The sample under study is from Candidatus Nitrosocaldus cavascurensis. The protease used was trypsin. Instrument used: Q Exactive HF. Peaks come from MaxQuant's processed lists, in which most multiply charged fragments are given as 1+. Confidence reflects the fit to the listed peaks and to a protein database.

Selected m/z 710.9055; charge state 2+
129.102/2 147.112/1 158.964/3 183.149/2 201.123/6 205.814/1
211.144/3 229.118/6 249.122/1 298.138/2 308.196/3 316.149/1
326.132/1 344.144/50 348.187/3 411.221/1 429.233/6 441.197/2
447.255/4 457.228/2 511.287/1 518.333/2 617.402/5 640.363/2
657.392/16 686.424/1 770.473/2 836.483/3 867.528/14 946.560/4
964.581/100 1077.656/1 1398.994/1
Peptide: IDDLPPLPLVSNK (almost certain)
Chemical formula: C65H109N15O20 | Precursor mass error: -0.6 ppm | Matched intensity: 94% | Backbone bonds with an ion: 9 of 12 | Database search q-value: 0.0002 | Protein match: Putative subtilase family protein (NCAV_0189, A0A2K5AP55) | Residues: 1484-1496 | Species: Candidatus Nitrosocaldus
Fragment assignments:
mz,ion
964.581,y9
344.144,b3
657.392,y6
867.528,y8
429.233,a4
229.118,b2
201.123,a2
617.402,internal PPLPLV
447.255,y4
308.196,internal LPP
348.187,y3
211.144,internal LP
183.149,internal LP-CO
129.102,y1-H2O
770.473,y7
518.333,internal PPLPL
640.363,y6-NH3
441.197,internal DDLP
457.228,b4
1077.656,y10
326.132,b3-H2O
147.112,y1
316.149,a3
511.287,internal PLVSN